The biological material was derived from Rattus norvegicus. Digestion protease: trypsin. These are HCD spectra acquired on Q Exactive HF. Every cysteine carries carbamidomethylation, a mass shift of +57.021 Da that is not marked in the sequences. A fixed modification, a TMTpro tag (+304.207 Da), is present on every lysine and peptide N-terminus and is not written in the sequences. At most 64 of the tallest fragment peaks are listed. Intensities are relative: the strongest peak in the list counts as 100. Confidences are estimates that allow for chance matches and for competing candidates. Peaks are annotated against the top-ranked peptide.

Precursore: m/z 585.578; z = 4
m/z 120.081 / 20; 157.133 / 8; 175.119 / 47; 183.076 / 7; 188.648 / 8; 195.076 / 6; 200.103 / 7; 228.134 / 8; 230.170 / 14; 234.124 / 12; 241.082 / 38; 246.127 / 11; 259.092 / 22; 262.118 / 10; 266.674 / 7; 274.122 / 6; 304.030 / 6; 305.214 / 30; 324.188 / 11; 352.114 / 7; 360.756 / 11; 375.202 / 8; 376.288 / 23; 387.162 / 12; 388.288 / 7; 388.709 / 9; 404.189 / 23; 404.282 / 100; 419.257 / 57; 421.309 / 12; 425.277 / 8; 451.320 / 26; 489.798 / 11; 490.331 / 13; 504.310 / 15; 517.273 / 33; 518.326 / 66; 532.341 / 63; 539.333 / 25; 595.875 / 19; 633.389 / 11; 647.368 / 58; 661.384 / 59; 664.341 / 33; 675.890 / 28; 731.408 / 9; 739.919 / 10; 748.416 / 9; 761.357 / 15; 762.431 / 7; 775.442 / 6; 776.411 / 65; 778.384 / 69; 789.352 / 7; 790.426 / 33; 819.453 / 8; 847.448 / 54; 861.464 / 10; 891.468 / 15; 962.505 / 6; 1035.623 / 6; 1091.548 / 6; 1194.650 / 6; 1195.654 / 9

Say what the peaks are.
451.320 [y1], 360.756 [y3++], 425.277 [y4++], 489.798 [y5++], 539.333 [y6++], 595.875 [y7++], 675.890 [y8++], 739.919 [y9++], 775.442 [y10++], 404.282 [b1], 532.341 [b2], 661.384 [b3], 790.426 [b4], 861.464 [b5], 731.408 [y9-NH3++], 376.288 [a1], 633.389 [a3], 762.431 [a4], 305.214 [intact tag]

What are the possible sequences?
VQEEAQCLVEELRK
Confidence in the match: 99%

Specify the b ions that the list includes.
b1, b2, b3, b4 and b5.

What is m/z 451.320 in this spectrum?
m/z 451.320 is assigned as y1, that is, the last residue (K), charge 1+.